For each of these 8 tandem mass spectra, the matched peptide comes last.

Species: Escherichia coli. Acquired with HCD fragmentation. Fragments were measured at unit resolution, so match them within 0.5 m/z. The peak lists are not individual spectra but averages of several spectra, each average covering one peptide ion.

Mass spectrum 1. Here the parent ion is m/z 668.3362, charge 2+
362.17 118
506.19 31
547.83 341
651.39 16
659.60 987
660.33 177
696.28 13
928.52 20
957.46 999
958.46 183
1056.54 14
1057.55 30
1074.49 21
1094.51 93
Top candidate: QLHPKPEDESR
Certainty: high, 90%
Monoisotopic mass: 1334.6579 Da; Protein: Putative membrane protein IgaA homolog (yrfF, P45800); Order not fixed by the main ion series: Q1-L2, P4-E7, D8-E9, S10-R11
Labelled peaks: 362.17 (b3-17), 506.19 (y4), 547.83 (y9^2), 659.60 (precursor-18^2), 928.52 (b8-17), 957.46 (y8), 958.46 (y8+i), 1056.54 (b9-18), 1057.55 (b9-17), 1074.49 (b9), 1094.51 (y9)

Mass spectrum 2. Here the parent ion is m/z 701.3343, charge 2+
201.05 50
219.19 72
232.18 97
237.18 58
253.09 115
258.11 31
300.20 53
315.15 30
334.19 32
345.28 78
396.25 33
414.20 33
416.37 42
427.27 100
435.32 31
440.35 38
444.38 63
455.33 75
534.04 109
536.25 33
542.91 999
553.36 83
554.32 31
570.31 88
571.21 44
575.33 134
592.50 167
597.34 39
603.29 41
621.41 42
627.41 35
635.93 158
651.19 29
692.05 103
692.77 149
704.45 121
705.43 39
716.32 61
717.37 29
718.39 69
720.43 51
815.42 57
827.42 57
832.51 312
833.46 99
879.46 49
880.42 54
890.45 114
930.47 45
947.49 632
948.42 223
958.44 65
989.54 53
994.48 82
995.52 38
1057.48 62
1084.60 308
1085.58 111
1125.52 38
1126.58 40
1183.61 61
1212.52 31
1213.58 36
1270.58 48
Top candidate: MSVHDQEMVIGR
Certainty: very high, 99%
Monoisotopic mass: 1400.6541 Da; Protein: Dye-decolorizing peroxidase YfeX (yfeX, P76536); Order not fixed by the main ion series: G11-R12
Labelled peaks: 201.05 (b2-18), 219.19 (b2), 232.18 (y2), 300.20 (b3-18), 345.28 (y3), 427.27 (a4), 444.38 (y4), 455.33 (b4), 534.04 (y9-18^2), 542.91 (y9^2), 570.31 (b5), 571.21 (b5+i), 575.33 (y5), 592.50 (y10^2), 635.93 (y11^2), 704.45 (y6), 705.43 (y6+i), 815.42 (y7-17), 827.42 (b7), 832.51 (y7), 833.46 (y7+i), 947.49 (y8), 948.42 (y8+i), 958.44 (b8), 1057.48 (b9), 1084.60 (y9), 1085.58 (y9+i), 1183.61 (y10)

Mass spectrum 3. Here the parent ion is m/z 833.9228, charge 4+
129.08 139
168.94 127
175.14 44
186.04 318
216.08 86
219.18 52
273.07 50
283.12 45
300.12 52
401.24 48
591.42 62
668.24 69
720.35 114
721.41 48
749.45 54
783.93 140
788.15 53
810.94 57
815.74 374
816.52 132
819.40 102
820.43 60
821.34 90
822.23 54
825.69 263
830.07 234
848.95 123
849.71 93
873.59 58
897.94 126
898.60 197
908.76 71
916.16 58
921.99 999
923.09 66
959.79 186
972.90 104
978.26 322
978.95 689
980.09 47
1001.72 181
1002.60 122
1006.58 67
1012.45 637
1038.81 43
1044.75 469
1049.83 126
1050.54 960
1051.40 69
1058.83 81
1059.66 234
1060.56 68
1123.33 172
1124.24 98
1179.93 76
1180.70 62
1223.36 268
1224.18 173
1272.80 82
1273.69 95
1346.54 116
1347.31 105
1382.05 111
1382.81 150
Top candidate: GQNTGIAFVSLKDWADRPGEENKVEAITMR
Certainty: very high, 99%
Monoisotopic mass: 3331.6619 Da; Protein: Multidrug efflux pump subunit AcrB (acrB, P31224); Order not fixed by the main ion series: G1-Q2, G5-I6, A15-P18, G19-K23, A26-M29
Labelled peaks: 168.94 (b2-17), 175.14 (y1), 186.04 (b2), 283.12 (b3-17), 300.12 (b3), 401.24 (b4), 591.42 (y5), 668.24 (y17^3), 720.35 (y6), 721.41 (y6+i), 815.74 (y21^3 or y14^2), 819.40 (y7), 820.43 (y7+i), 848.95 (y22^3), 897.94 (y23^3), 908.76 (y16^2), 978.26 (y26^3), 978.95 (b18^2), 1001.72 (y17^2), 1058.83 (y18^2), 1123.33 (y19^2), 1179.93 (y20^2), 1223.36 (y21^2), 1272.80 (y22^2), 1346.54 (y23^2), 1382.05 (y24^2)

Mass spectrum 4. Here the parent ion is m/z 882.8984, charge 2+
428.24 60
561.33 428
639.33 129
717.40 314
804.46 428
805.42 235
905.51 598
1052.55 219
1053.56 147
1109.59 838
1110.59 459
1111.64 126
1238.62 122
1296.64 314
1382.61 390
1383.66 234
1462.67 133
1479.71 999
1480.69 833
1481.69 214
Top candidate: NGNPSGEGFTSGVTNNGR
Certainty: very high, 99%
Monoisotopic mass: 1763.7823 Da; Protein: Outer membrane porin C (ompC, P06996); Order not fixed by the main ion series: N1-N3, S5-G6, G12-V13, T14-R18
Labelled peaks: 561.33 (y5), 639.33 (b7-17 or y13-18^2), 717.40 (y7), 804.46 (y8), 805.42 (y8+i), 905.51 (y9), 1052.55 (y10), 1053.56 (y10+i), 1109.59 (y11), 1110.59 (y11+i), 1238.62 (y12), 1382.61 (y14), 1383.66 (y14+i), 1462.67 (y15-17), 1479.71 (y15), 1480.69 (y15+i)

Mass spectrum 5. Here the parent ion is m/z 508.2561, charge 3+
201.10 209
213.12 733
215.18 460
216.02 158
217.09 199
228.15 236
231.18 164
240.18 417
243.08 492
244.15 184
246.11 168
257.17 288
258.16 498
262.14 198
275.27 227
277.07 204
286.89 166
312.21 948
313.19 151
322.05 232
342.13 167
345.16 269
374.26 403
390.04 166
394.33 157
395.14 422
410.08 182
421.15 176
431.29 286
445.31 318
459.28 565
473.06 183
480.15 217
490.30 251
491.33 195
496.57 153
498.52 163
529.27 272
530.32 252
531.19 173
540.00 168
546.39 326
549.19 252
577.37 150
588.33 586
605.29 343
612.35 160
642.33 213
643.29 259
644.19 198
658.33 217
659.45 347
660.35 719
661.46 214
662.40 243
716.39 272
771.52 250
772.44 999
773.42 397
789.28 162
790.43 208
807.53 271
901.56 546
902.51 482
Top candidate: PDVFEQFNTAVQK
Certainty: very high, 99%
Monoisotopic mass: 1521.7464 Da; Protein: Leucine-responsive regulatory protein (lrp, P0ACJ0); Order not fixed by the main ion series: P1-D2, Q12-K13
Labelled peaks: 213.12 (b2), 257.17 (y2-18), 275.27 (y2), 312.21 (b3), 374.26 (y3), 431.29 (a4), 445.31 (y4), 459.28 (b4), 540.00 (b9^2), 546.39 (y5), 588.33 (b5), 660.35 (y6), 661.46 (y6+i), 716.39 (b6), 807.53 (y7)

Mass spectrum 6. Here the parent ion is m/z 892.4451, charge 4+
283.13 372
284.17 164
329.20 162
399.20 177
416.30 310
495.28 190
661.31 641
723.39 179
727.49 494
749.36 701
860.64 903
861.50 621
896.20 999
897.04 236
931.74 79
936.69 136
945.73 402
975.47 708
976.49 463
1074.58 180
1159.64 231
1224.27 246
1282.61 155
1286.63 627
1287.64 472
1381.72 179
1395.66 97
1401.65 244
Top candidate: NPALITMFDRPTFSAGAVYIDPDVNISGTSPSGR
Certainty: high, 90%
Monoisotopic mass: 3565.7511 Da; Protein: Long-chain fatty acid transport protein (fadL, P10384); Order not fixed by the main ion series: N1-A3, L4-D9, P11-G16, Y19-I20, P22-D23, N25-S27, G28-S30, P31-R34
Labelled peaks: 283.13 (b3), 399.20 (y4-17), 416.30 (y4), 661.31 (y7), 723.39 (b7-18), 860.64 (b16^2), 896.20 (b17^2), 936.69 (b18-18^2), 945.73 (b18^2), 975.47 (y10), 976.49 (y10+i), 1074.58 (y11), 1159.64 (b10), 1282.61 (y25^2), 1286.63 (y13), 1287.64 (y13+i), 1401.65 (y14)

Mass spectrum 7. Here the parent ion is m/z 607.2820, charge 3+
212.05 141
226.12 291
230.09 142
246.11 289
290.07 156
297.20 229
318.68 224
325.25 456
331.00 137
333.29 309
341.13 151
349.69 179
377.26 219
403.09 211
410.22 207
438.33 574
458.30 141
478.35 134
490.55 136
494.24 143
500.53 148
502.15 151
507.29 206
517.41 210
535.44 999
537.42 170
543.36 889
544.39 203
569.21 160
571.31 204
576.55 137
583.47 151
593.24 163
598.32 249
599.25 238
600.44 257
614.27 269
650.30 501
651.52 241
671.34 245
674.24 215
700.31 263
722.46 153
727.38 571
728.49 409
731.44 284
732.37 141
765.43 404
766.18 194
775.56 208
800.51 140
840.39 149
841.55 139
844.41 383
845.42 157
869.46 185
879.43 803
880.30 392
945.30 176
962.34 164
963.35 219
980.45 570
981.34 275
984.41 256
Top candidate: PAGVLC(+57.02)ELTNDDGTMAR
Certainty: very high, 99%
Monoisotopic mass: 1818.8240 Da; Protein: 3,4-dihydroxy-2-butanone 4-phosphate synthase (ribB, P0A7J0); Order not fixed by the main ion series: P1-G3, A16-R17
Labelled peaks: 226.12 (b3), 246.11 (y2), 297.20 (a4), 325.25 (b4), 377.26 (y3), 438.33 (b5), 478.35 (y4), 535.44 (y5), 598.32 (b6), 650.30 (y6), 722.46 (b14^2), 727.38 (b7), 765.43 (y7), 840.39 (b8), 879.43 (y8), 880.30 (y8+i), 980.45 (y9), 981.34 (y9+i)

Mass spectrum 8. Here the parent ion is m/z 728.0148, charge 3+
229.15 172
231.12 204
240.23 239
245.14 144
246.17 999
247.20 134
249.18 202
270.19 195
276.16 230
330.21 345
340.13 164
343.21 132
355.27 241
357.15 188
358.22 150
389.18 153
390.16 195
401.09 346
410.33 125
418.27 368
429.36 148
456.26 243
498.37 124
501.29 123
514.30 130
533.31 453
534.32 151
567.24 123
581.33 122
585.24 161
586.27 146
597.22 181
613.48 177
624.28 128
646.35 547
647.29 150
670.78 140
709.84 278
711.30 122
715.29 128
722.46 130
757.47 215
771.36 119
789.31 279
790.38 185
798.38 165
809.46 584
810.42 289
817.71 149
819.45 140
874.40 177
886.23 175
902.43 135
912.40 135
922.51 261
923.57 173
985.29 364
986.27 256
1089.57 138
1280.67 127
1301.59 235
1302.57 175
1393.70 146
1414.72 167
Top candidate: DDVAFQIINDELYLDGN(+0.98)AR
Certainty: very high, 99%
Monoisotopic mass: 2181.0226 Da; Order not fixed by the main ion series: F5-I7, N9-E11, G16-N17, A18-R19
Labelled peaks: 229.15 (y2-17), 231.12 (b2), 246.17 (y2), 330.21 (b3), 343.21 (y3-18), 401.09 (b4), 418.27 (y4), 533.31 (y5), 534.32 (y5+i), 646.35 (y6), 647.29 (y6+i), 771.36 (b7-18), 789.31 (b7), 790.38 (b7+i), 809.46 (y7), 810.42 (y7+i), 902.43 (b8 or b16-18^2), 922.51 (y8), 923.57 (y8+i), 1280.67 (y11), 1393.70 (y12)